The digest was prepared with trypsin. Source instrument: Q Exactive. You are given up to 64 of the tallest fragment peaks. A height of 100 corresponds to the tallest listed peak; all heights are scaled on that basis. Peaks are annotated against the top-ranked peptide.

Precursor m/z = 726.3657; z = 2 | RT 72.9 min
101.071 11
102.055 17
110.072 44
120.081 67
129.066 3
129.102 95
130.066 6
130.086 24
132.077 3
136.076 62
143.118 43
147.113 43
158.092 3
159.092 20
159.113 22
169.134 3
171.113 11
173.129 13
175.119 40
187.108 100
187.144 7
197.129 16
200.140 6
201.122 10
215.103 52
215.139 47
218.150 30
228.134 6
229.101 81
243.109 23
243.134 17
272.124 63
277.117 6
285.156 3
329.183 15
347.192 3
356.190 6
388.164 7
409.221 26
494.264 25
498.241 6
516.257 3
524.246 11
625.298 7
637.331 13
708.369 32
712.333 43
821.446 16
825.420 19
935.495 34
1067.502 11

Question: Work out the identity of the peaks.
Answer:
  147.113 y1 +K
  218.150 y2 +A
  347.192 y3 +E
  494.264 y4 +F
  625.298 y5 +M
  712.333 y6 +S
  825.420 y7 +I
  215.103 b2 +DV
  272.124 b3 +G
  129.102 y1-H2O
  130.086 y1-NH3
  200.140 y2-H2O
  201.122 y2-NH3
  329.183 y3-H2O
  187.108 a2
  143.118 GL-CO internal
  171.113 GL internal
  228.134 LN internal
  243.109 NQ internal
  277.117 FE internal
  285.156 GLN internal
  356.190 LNQ internal
  101.071 immonium Q
  102.055 immonium E
  120.081 immonium F

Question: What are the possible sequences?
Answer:
1. DVGLNQISMFEAK, 0.99

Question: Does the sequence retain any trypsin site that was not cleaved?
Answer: Zero missed sites.

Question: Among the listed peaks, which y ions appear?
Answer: y1, y2, y3, y4, y5, y6 and y7.

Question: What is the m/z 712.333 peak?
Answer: Ion y6 is the peak at m/z 712.333: the last 6 residues (SMFEAK), charge 1+.

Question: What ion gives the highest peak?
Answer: The peak at m/z 187.108 is the ion a2, which here means the first 2 residues (DV), charge 1+, minus CO.